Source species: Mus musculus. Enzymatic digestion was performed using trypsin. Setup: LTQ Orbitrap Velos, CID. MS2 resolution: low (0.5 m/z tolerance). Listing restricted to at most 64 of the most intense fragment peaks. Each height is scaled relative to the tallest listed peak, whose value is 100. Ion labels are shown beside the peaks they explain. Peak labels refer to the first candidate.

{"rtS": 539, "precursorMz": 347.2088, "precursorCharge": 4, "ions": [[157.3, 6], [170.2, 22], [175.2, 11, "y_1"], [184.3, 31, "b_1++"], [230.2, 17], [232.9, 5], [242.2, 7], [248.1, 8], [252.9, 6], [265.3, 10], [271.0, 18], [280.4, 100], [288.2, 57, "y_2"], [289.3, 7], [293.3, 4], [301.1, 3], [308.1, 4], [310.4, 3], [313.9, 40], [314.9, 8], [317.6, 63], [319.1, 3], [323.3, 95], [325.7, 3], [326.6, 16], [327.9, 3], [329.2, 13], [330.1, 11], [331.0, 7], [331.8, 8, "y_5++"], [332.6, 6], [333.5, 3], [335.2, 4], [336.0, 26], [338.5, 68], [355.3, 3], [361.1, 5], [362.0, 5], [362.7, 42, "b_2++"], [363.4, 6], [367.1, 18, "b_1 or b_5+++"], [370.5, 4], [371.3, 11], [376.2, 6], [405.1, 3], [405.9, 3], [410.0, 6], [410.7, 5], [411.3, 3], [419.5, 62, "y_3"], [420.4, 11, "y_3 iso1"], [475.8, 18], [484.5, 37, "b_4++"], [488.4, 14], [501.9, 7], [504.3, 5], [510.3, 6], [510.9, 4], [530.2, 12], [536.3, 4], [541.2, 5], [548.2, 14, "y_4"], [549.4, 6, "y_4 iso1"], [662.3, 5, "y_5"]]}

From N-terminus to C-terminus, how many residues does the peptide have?
7 residues.

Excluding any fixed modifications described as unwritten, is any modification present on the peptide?
Yes, the following: a TMT 6/10/11-plex tag on the N-terminus and a TMT 6/10/11-plex tag on K2.

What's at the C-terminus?
Arginine (R).

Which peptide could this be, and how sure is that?
[+229.1629]-HK[+229.1629]NEMLR [very high]

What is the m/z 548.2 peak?
You are looking at y_4 at m/z 548.2, which corresponds to the last 4 residues (EMLR), charge 1+.

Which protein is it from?
ATPase family AAA domain-containing protein 3A (Atad3a, Q925I1), residues 181 to 187.